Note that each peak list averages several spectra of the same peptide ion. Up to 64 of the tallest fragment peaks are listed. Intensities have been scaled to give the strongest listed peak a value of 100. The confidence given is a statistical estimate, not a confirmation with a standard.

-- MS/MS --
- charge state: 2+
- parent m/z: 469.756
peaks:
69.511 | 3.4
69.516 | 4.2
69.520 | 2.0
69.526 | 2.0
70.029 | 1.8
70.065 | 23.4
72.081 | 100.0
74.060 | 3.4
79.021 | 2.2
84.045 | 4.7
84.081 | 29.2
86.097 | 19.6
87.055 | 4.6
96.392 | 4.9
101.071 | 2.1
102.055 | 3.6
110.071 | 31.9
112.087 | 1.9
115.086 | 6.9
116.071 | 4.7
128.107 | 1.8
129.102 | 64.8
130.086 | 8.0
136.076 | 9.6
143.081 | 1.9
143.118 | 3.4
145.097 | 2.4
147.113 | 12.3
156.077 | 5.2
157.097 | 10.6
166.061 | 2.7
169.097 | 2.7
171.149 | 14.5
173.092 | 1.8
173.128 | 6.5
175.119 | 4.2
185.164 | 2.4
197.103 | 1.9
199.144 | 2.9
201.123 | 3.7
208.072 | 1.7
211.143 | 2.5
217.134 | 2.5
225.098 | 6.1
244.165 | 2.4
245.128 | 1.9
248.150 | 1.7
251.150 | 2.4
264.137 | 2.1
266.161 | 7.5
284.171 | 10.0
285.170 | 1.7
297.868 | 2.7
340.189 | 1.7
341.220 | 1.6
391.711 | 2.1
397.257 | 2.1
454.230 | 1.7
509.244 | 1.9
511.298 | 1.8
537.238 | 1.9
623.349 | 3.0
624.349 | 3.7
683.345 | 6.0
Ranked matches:
#1 GVVGDNLHK (99%)
Explained intensity: 67% | Bonds covered: 6 of 8
Fragment assignments:
ion	m/z
y1	147.113
y2	284.171
y3	397.257
y4	511.298
y6	683.345
y7^2	391.711
b2	157.097
y1-NH3	130.086
y2-H2O	266.161
a2	129.102
internal-VV-CO	171.149
internal-VV	199.144
internal-LH	251.150
imm(V)	72.081
imm(K-NH3)	84.081
imm(L/I)	86.097
imm(N)	87.055
imm(H)	110.071
y2 isotope	285.170

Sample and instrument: Derived from Escherichia coli. These are HCD spectra.